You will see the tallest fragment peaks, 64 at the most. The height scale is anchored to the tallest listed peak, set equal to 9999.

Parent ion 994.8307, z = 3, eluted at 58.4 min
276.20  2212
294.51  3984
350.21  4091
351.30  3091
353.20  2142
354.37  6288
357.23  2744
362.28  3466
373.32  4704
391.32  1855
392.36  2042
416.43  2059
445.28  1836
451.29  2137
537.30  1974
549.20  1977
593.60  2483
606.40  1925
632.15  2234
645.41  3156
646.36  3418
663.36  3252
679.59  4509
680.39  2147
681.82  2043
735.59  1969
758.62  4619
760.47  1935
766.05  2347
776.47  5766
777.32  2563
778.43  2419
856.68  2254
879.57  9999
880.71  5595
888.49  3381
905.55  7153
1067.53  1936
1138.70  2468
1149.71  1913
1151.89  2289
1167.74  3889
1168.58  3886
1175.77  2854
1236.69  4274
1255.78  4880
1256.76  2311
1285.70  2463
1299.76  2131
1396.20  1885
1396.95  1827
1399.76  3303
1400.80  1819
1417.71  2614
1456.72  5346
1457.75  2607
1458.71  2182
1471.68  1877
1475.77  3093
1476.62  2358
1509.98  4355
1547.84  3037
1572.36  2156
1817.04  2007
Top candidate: (+304.21)-TTTASLVC(+57.02)QELGYSYVELNASDTR (confidence 0.99)
PTMs: an iTRAQ 8-plex tag on the N-terminus and carbamidomethylation on C8 | Calculated monoisotopic mass: 2981.4595 Da | Explained intensity: 39% | Bonds covered: 11 of 23 | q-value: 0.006 | Protein match: Replication factor C subunit 1 (Rfc1, A6JDF1) | Position in protein: 641-664 | Observed mass: 2981.470 Da | Order taken from the database: T1-A4, S5-L6, V7-C8, Q9-G12, Y13-S14, Y15-V16, A20-S21, T23-R24
Annotated peaks: 276.20 -> y(2) | 373.32 -> y(3)-18 | 391.32 -> y(3) | 549.20 -> y(5) | 645.41 -> y(6)-18 | 646.36 -> y(6)-17 | 663.36 -> y(6) | 679.59 -> b(4) | 776.47 -> y(7) | 777.32 -> y(7) M+1 | 879.57 -> b(6) | 880.71 -> b(6) M+1 | 888.49 -> y(8)-17 | 905.55 -> y(8) | 1138.70 -> b(8) | 1149.71 -> y(10)-18 | 1151.89 -> b(18)-18^2 | 1167.74 -> y(10) | 1236.69 -> y(11)-18 | 1417.71 -> y(12)

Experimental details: The sample was obtained from Rattus rattus. The sample: material: INS-1E insulinoma cells; strain: INS-1E. Digestion: trypsin. Recorded with CID fragmentation (instrument: LTQ Orbitrap Velos). Low-resolution MS/MS; allow 0.5 m/z on fragment masses.